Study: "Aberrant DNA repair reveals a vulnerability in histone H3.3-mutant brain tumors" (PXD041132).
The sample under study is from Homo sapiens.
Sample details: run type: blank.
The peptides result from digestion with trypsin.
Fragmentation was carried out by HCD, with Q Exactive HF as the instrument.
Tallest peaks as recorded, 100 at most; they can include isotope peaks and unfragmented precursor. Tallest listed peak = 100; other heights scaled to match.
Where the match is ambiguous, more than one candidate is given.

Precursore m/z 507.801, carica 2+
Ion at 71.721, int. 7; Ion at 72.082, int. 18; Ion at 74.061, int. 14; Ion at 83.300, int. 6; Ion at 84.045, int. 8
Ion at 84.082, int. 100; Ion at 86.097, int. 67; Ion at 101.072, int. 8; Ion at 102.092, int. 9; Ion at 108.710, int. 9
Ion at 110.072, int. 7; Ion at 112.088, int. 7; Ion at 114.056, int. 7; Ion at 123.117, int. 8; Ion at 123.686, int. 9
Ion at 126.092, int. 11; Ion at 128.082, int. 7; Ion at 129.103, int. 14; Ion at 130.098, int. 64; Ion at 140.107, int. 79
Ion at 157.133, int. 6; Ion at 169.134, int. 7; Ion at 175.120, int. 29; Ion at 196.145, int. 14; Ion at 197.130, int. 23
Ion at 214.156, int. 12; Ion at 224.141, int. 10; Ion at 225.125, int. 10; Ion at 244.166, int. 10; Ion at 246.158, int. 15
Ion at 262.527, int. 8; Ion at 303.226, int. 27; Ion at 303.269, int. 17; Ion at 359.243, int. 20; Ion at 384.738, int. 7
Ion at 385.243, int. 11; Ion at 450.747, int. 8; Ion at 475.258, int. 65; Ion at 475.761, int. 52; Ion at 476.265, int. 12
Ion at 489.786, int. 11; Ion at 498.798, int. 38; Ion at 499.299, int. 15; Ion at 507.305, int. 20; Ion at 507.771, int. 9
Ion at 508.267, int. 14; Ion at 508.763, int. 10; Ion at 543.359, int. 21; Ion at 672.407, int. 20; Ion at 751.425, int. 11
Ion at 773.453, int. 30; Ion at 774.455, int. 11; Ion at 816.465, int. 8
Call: QLTEK[Propionyl]LAR
Estimated confidence: 90%
Monoisotopic mass: 1013.5869 Da
Cleavages seen: 6 of 7
Taxon: Homo sapiens
Precursor neutral mass: 1013.587 Da
Ions assigned: 74.061 (immonium T), 84.045 (immonium E-H2O), 86.097 (immonium L/I), 101.072 (a1), 112.088 (immonium R-NH3), 175.120 (y1), 214.156 (a2), 224.141 (b2-H2O), 225.125 (b2-NH3), 246.158 (y2), 359.243 (y3), 498.798 (p-H2O++), 499.299 (p-H2O++ isotope), 543.359 (y4), 672.407 (y5), 773.453 (y6), 774.455 (y6 isotope)